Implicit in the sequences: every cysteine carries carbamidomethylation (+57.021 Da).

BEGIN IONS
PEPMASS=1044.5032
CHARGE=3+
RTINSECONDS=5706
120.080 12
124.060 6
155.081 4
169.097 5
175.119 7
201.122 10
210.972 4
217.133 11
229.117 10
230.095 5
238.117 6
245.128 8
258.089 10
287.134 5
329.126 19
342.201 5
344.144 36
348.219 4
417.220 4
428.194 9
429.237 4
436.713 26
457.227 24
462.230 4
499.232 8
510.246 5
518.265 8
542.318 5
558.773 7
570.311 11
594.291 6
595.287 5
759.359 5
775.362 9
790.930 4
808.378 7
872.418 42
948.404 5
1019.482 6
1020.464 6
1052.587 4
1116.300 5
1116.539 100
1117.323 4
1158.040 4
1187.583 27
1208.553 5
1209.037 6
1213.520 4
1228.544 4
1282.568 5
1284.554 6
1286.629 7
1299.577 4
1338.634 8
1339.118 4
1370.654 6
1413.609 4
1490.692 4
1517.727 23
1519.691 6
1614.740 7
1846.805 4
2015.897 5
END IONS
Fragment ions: {"1116.539": "y12+", "872.418": "y10+", "344.144": "b3+", "1187.583": "y13+", "436.713": "y10++", "457.227": "b4+", "1517.727": "b13+", "329.126": "PCA internal", "120.080": "imm(F)", "570.311": "b5+", "217.133": "FP-CO internal", "258.089": "PC internal", "229.117": "b2+", "201.122": "a2+", "775.362": "y9+", "428.194": "PCAV internal", "245.128": "FP internal", "499.232": "PCAVA internal", "518.265": "y6+", "558.773": "y12++", "175.119": "y1+", "1370.654": "b12+", "1019.482": "y11+", "594.291": "y13++", "287.134": "TGAG internal", "169.097": "AP internal", "759.359": "b13++", "342.201": "LDI internal", "542.318": "a5+", "510.246": "y11++", "230.095": "PC-CO internal", "417.220": "y5+", "155.081": "PG internal"}
Best hit: DLDILFTAETHNFPCAVAPFPGAETGAGGR
Confidence: secure, 99%
Modified residues: only the fixed ones; Elemental formula: C139H207N37O44S; Calculated mass: 3130.4818 Da; Precursor error: +1.9 ppm; Intensity explained: 76%; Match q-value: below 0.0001; Species: Marchantia polymorpha; Order not shown by the fragments: D1-L2, F6-N12, P14-V17, G22-E24, G26-G29

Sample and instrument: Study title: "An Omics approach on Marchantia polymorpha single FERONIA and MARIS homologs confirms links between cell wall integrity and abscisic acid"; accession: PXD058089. Sample organism: Marchantia polymorpha. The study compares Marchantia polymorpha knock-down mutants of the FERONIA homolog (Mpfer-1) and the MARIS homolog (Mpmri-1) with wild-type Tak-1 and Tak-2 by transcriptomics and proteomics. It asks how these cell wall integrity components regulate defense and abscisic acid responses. Experimental condition: run type: fraction series; material: thallus with rhizoids; pooled conditions: Tak-1, Tak-2, Mpfer-1, Mpmri-1; extract: strong cation exchange fractionation; fraction: SCX fraction 8. Digestion was done with trypsin. Note that the data were acquired on Q Exactive Plus with HCD fragmentation.